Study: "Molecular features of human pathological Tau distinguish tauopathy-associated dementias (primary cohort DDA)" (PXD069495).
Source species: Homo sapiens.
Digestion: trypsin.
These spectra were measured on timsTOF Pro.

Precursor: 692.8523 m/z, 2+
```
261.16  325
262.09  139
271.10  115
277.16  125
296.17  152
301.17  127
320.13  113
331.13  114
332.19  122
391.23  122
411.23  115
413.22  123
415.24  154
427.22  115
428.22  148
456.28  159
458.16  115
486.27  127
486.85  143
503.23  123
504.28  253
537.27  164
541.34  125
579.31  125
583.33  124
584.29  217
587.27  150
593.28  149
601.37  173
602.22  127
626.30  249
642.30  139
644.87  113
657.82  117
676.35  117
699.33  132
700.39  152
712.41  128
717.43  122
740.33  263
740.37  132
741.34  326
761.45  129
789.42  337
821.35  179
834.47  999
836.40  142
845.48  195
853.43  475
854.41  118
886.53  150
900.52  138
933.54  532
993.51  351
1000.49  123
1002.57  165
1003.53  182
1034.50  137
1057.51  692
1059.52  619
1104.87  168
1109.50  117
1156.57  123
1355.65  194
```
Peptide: DLVGFLNM(+15.99)FANK 0.99
Mods: oxidation on M8
Monoisotopic mass: 1383.6857 Da
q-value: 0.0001
Species: Homo sapiens
Precursor neutral mass: 1383.690 Da
Order taken from the database: D1-L2, M8-F9, N11-K12
Peak labels: 261.16 = y2 | 332.19 = y3 | 427.22 = y7++ | 626.30 = y5 | 740.33 = y6 | 789.42 = y7-CH4SO | 836.40 = y7-NH3 | 853.43 = y7 | 993.51 = y9-CH4SO | 1000.49 = y8 | 1057.51 = y9 | 1156.57 = y10